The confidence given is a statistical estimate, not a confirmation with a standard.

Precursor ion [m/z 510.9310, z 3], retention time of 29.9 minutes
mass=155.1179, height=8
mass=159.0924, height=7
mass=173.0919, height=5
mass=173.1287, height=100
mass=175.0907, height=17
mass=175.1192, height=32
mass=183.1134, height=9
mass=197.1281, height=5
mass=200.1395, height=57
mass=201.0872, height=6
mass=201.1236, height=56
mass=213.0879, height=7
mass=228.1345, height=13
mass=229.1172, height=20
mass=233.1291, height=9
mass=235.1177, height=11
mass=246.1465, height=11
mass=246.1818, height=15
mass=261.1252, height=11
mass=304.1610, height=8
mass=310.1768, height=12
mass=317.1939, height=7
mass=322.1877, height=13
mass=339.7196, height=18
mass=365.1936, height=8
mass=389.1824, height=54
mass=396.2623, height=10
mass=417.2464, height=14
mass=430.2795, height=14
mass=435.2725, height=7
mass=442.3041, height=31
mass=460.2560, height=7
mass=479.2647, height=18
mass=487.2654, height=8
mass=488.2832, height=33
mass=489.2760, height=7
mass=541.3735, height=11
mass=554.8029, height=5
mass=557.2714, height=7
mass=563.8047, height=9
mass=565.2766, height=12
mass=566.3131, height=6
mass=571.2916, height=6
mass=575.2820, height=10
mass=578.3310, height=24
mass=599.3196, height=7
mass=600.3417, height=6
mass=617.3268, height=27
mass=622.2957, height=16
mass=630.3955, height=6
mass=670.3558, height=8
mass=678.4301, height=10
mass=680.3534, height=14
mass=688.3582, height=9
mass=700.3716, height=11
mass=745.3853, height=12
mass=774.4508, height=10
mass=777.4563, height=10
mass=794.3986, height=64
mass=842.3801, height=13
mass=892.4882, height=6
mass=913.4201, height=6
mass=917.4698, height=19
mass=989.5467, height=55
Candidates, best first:
- MATTHPDFSILAAR, probability 99%
Chemical formula: C67H107N19O20S | Monoisotopic mass: 1529.7660 Da | Error: +3.3 ppm | Bond coverage: 9 of 13 | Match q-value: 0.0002 | Peptide ends: one end was not made by the enzyme | Residues whose order the peaks leave open: A2-T4, S9-I10
Peak labels:
ion	m/z
y1	175.12
y3	317.19
y4	430.28
y6	630.40
y7	777.46
y8	892.49
y9	989.55
y10++	563.80
y13++	700.37
y10-H2O++	554.80
a2	175.09

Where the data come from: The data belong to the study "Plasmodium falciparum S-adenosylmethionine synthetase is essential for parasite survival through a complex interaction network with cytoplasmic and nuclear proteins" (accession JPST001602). Recorded for this sample: organism: Plasmodium falciparum; strain: NF54; extract: streptavidin pull-down of biotinylated proteins; method: nanoLC-MS/MS Orbitrap Exploris 480 DDA positive mode. The digestion used trypsin. Fragmentation was done with HCD.